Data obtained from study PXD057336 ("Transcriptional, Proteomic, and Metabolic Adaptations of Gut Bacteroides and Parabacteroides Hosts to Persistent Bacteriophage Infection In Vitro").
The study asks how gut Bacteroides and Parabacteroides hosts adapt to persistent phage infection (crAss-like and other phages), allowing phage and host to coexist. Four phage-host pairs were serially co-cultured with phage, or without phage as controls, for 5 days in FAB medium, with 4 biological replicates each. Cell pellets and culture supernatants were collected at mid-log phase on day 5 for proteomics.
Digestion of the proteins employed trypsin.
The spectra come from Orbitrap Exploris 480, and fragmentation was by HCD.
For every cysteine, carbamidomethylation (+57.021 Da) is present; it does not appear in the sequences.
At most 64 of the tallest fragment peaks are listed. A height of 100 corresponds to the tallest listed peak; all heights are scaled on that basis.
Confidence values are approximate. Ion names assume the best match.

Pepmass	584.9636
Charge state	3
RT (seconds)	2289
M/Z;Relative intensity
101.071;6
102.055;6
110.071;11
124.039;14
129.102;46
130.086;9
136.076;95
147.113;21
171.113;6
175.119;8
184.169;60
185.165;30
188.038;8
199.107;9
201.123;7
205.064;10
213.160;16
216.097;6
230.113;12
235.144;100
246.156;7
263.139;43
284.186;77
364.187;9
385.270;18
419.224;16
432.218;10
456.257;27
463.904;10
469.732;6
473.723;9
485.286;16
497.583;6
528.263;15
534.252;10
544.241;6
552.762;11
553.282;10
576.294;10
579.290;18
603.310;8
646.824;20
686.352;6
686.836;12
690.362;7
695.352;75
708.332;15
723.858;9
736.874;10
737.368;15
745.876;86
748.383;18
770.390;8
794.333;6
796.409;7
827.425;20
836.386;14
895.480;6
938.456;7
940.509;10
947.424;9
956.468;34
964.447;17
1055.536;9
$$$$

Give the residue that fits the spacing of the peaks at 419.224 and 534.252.
For a gap of 115.028, the match is aspartate (D), with residue mass 115.027.

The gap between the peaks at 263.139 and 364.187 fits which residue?
Gap: 101.048 | Match: threonine (T) | Residue mass: 101.048

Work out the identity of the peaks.
147.113 y_1, 419.224 y_4, 534.252 y_5, 748.383 y_7, 603.310 y_11²⁺, 646.824 y_12²⁺, 695.352 y_13²⁺, 463.904 y_13³⁺, 745.876 y_14²⁺, 497.583 y_14³⁺, 263.139 b_2, 364.187 b_3, 129.102 y_1-H2O, 130.086 y_1-NH3, 201.123 y_2-NH3, 686.352 y_13-H2O²⁺, 686.836 y_13-NH3²⁺, 736.874 y_14-H2O²⁺, 737.368 y_14-NH3²⁺, 235.144 a_2, 579.290 precursor-NH3³⁺, 171.113 internal TP-CO, 199.107 internal TP, 216.097 internal TN, 136.076 Y immonium

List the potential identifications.
YVTPSTNNKTIDSNAK (fairly high, 90%); alternatively YVTPSTNNKTLDSNAK (very low, 10%)